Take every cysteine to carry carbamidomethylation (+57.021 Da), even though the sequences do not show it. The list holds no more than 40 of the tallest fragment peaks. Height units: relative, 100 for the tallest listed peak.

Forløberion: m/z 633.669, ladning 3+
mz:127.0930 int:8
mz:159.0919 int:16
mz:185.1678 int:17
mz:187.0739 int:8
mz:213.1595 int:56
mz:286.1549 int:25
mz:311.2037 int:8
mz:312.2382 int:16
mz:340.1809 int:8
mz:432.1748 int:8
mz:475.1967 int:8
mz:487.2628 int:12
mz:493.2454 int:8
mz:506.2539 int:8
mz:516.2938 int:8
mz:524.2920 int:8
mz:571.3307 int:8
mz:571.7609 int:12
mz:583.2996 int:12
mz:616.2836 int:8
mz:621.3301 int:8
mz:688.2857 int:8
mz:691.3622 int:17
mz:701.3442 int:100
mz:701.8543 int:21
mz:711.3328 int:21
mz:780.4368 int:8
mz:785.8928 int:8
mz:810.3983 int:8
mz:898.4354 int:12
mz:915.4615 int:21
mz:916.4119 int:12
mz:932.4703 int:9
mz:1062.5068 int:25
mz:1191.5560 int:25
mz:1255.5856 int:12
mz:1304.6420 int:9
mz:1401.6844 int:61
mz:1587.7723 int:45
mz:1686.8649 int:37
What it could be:
1. VLVWPLEFSHWMNLK: 99%
Modified residues: none | Calculated mass: 1897.9913 Da | Intensity explained: 64% | Backbone bonds with an ion: 8 of 14 | Neutral mass: 1897.985 Da | Order not fixed by the main ion series: V1-L2, S9-H10, W11-K15
Ion assignments: 159.0919 = Imm-W; 185.1678 = a2; 213.1595 = b2; 286.1549 = int(VW); 691.3622 = y5; 701.3442 = y11^2; 785.8928 = y12-NH3^2; 898.4354 = y7-NH3; 915.4615 = y7; 1062.5068 = y8; 1191.5560 = y9; 1304.6420 = y10; 1401.6844 = y11; 1587.7723 = y12; 1686.8649 = y13

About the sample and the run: Protein cleavage by trypsin.